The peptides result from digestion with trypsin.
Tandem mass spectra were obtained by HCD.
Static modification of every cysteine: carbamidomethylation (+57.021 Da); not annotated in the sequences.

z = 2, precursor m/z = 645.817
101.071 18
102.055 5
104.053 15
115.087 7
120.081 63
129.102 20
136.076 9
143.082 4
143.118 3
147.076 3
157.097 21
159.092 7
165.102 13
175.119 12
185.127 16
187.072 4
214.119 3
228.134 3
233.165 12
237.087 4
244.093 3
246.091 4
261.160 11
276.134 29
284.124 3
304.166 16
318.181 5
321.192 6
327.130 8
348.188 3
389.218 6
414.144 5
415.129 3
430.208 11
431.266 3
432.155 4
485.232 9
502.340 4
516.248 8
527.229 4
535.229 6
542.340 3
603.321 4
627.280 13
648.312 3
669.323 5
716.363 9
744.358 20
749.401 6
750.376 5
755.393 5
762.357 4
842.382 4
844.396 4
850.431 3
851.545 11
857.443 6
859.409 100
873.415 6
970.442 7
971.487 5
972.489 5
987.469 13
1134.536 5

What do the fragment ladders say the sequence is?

Taking the precursor at m/z 645.817 with its charge of 2+, we get a neutral mass of 1289.619 Da.

y ions in order from the C-terminus, measured from water plus a proton (19.018):
y1 175.119: +156.101 = R
y(n) 535.229: +360.110 = residues not identified by this step
y(n) 648.312: +113.083 = L/I
y(n) 762.357: +114.045 = N
y(n) 859.409: +97.052 = P
y(n) 987.469: +128.060 = Q
y(n) 1134.536: +147.067 = F
MH+ exceeds the last y ion by 156.09, corresponding to a gap, perhaps R, or G + V

b ladder, read from the N-terminal end, beginning with a proton (1.007):
b(n) 157.097: +156.090 = a gap, perhaps R, or G + V
b(n) 304.166: +147.069 = F

Sequence with mass gaps: <156.090>FQPNL<360.110>R. L stands for leucine or isoleucine, which have the same mass.

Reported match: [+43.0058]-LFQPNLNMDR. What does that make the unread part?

Gap 156.090 -> [+43.0058]-L (156.090)
Gap 360.110 -> NMD (360.110)
Whole peptide: calculated 1289.619 Da, measured 1289.619.

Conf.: 99%
Assignments: 101.07 (Imm-Q) | 104.05 (Imm-M) | 120.08 (Imm-F) | 129.10 (a1) | 157.10 (b1) | 175.12 (y1) | 228.13 (internal NL) | 246.09 (internal NM) | 276.13 (internal FQ) | 304.17 (b2) | 430.21 (y7^2) | 485.23 (y8-H2O^2) | 535.23 (y4) | 648.31 (y5) | 762.36 (y6) | 842.38 (y7-NH3) | 859.41 (y7) | 970.44 (y8-NH3) | 987.47 (y8) | 1134.54 (y9)